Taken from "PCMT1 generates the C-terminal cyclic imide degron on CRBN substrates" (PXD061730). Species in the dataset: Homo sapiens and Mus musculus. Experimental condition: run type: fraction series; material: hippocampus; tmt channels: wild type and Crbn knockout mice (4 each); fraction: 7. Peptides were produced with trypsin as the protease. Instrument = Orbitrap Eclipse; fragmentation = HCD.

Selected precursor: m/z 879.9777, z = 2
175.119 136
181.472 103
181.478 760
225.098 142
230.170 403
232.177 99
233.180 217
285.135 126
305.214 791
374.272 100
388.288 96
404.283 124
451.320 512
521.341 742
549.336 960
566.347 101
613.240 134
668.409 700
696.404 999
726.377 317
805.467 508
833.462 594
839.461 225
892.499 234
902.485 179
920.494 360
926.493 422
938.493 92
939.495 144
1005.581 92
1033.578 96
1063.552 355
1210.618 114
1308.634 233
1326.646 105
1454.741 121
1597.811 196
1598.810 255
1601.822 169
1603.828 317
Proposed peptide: [TMTpro]-PFFHSLC[Carbamidomethyl]DK[TMTpro]
ID confidence: 0.99
Modifications: a TMTpro tag on the N-terminus, carbamidomethylation on C7 and a TMTpro tag on K9
Explained intensity: 72%
Bonds covered: 7 of 8
Protein: Thioredoxin (Txn, P10639)
Position in protein: 40-48
Protein's organism: Mus musculus
Observed mass: 1757.941 Da
Labelled peaks: internal-HS at 225.098 | internal-FH at 285.135 | whole tag at 305.214 | a1 at 374.272 | y1 at 451.320 | a2 at 521.341 | b2 at 549.336 | y2 at 566.347 | a3 at 668.409 | b3 at 696.404 | y3 at 726.377 | a4 at 805.467 | b4 at 833.462 | y4 at 839.461 | a5 at 892.499 | b5-H2O at 902.485 | b5 at 920.494 | y5 at 926.493 | a6 at 1005.581 | b6 at 1033.578 | y6 at 1063.552 | y7 at 1210.618 | b8 at 1308.634